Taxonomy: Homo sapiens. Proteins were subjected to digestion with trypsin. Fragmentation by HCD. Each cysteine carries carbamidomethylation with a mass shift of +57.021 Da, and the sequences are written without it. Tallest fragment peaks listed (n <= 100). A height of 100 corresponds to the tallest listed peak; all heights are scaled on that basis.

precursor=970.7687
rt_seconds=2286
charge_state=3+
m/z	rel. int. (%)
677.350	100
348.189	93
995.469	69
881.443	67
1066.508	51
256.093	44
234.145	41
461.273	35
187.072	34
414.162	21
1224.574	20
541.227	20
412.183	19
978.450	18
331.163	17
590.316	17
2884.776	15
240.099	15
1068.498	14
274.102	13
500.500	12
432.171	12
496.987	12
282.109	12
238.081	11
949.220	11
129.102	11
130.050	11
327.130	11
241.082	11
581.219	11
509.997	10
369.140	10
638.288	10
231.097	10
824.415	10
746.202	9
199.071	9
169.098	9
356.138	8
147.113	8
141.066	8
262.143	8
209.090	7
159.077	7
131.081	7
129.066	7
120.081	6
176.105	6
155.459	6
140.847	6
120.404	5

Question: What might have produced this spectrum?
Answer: GESASPANEEITEEQNGTANGFSEINSK
Match probability: 99%

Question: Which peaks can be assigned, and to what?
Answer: [(147.113, "y1"), (234.145, "y2"), (348.189, "y3"), (461.273, "y4"), (590.316, "y5"), (677.350, "y6"), (824.415, "y7"), (881.443, "y8"), (995.469, "y9"), (1066.508, "y10"), (1224.574, "y12"), (187.072, "b2"), (274.102, "b3"), (432.171, "b5"), (129.102, "y1-H2O"), (331.163, "y3-NH3"), (978.450, "y9-NH3"), (256.093, "b3-H2O"), (327.130, "b4-H2O"), (414.162, "b5-H2O"), (159.077, "a2"), (169.098, "int PA"), (231.097, "int TE"), (412.183, "int PANE"), (541.227, "int PANEE"), (120.081, "F immonium")]

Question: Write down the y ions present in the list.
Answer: y1, y2, y3, y4, y5, y6, y7, y8, y9, y10 and y12.

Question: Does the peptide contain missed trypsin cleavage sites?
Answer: No site was missed.